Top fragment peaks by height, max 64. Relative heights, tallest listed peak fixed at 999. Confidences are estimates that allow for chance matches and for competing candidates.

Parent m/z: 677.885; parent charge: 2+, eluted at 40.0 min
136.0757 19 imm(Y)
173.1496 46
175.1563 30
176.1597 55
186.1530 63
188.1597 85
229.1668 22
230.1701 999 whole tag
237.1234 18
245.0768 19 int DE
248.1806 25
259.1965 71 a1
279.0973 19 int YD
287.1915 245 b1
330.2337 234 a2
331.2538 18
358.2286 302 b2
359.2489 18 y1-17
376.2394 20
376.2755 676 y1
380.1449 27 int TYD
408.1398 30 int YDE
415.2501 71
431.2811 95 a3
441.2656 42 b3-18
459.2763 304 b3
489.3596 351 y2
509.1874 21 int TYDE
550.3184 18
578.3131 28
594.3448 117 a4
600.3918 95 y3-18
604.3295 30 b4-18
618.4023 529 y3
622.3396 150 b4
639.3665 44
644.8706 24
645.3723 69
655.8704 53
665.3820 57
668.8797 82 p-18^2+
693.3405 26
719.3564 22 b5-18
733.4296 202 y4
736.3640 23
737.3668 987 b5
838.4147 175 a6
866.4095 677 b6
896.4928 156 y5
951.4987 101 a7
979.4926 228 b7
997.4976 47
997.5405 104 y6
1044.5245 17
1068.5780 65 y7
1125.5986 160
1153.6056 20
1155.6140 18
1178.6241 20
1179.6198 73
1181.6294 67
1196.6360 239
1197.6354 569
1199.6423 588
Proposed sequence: (tmt)-GATYDEIK(tmt), probability 99%
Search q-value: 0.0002
Measured neutral mass: 1353.755 Da
Residues whose order the peaks leave open: none

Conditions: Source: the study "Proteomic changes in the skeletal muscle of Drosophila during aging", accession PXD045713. The sample comes from Drosophila melanogaster. Recorded for this sample: run type: fraction series; strain: w1118; material: thorax (skeletal muscle), male; mixed conditions: age 1 week and 8 weeks; fraction: 9. The protease here was trypsin. The fragmentation method was HCD, and the measurements were made on Orbitrap Fusion.